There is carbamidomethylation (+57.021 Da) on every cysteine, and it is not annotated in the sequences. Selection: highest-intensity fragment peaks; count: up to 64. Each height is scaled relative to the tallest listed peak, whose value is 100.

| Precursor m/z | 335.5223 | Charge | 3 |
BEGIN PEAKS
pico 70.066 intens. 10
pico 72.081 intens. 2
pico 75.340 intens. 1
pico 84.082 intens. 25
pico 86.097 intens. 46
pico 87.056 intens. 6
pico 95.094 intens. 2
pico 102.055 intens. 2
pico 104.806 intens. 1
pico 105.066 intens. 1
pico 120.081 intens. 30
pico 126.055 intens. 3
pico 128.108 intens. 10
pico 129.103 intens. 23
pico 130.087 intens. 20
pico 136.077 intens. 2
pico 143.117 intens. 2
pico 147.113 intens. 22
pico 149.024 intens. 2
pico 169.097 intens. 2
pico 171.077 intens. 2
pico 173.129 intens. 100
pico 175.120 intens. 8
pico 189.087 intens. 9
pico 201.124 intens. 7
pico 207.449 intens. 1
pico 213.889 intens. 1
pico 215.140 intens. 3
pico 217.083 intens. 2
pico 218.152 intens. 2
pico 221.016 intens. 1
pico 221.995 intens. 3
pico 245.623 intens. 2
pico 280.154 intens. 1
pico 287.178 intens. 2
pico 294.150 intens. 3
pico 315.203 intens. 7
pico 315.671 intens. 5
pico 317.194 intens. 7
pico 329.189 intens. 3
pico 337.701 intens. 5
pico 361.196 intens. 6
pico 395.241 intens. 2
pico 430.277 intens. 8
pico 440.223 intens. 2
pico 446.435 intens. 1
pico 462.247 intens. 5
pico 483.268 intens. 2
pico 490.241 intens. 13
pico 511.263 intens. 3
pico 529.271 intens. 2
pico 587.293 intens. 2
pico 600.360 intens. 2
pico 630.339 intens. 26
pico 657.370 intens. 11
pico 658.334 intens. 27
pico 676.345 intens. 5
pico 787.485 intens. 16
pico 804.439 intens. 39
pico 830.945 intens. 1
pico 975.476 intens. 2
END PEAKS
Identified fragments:
147.113 y1 +K
218.152 y2 +A
315.203 y3 +P
657.370 y6 +GRE
329.189 y6^2+
804.439 y7 +F
201.124 b2 +SI
129.103 y1-H2O
130.087 y1-NH3
173.129 a2
169.097 PA internal
361.196 FGR internal
490.241 FGRE internal
70.066 Imm-P
84.082 Imm-K-NH3
86.097 Imm-L/I
102.055 Imm-E
120.081 Imm-F
Ranking:
1. SIFGREPAK - 98%
Molecular formula: C45H73N13O13
Calculated monoisotopic mass: 1003.5451 Da
Precursor mass error: -0.0 ppm
Backbone bonds with an ion: 5 of 8
Protein's organism: Verticillium dahliae
Order not fixed by the main ion series: S1-I2, G4-E6

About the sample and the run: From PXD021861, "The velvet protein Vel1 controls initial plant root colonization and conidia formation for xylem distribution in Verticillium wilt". The sample comes from Verticillium dahliae JR2. Recorded for this sample: strain: JR2; material: mycelium; medium: potato dextrose medium; time: 72 h growth; extract: GFP-Trap affinity pull-down. Digestion of the proteins employed trypsin. Mass spectrometer: Q Exactive HF. Fragment peaks have been charge-reduced to 1+ wherever their charge could be determined.